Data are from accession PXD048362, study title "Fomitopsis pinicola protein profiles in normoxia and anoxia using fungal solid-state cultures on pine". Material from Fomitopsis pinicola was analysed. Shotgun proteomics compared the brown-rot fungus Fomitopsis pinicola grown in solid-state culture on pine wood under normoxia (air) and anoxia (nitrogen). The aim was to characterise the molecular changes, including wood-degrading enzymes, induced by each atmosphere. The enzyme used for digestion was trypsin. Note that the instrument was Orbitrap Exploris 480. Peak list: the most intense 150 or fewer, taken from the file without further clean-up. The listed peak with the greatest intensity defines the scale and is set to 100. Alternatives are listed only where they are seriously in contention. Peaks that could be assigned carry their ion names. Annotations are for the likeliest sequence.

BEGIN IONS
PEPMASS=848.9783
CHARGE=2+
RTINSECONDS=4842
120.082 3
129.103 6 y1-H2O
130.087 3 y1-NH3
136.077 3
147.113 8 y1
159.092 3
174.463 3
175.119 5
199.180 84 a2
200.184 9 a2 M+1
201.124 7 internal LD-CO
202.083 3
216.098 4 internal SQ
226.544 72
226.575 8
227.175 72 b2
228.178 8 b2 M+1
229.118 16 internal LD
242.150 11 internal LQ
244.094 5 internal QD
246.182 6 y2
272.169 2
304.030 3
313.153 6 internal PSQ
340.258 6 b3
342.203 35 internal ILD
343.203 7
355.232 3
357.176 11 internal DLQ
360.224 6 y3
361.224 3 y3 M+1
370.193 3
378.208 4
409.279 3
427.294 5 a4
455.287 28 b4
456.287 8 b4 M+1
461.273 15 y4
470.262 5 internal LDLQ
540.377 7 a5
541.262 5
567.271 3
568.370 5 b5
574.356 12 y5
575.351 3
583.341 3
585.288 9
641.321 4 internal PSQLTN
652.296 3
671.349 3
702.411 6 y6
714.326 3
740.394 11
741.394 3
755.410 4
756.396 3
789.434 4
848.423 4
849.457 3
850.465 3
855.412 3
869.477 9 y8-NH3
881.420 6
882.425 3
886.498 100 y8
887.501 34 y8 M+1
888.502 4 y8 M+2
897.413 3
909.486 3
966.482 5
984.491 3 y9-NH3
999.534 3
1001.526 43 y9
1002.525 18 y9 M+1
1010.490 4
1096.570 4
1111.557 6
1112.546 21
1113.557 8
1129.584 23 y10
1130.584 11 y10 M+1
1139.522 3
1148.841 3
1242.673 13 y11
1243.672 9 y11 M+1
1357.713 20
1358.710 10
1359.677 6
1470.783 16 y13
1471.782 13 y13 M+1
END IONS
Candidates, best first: {"LILDLQDPSQLTNVK": "firm"}
Modifications: none
Theoretical neutral mass: 1695.9407 Da
Intensity explained: 70%
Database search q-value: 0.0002
Protein match: Rho GDP-dissociation inhibitor (FOMPIDRAFT_1022692, S8EHP0)
Location: 79-93
Neutral mass: 1695.942 Da
Order taken from the database: P8-S9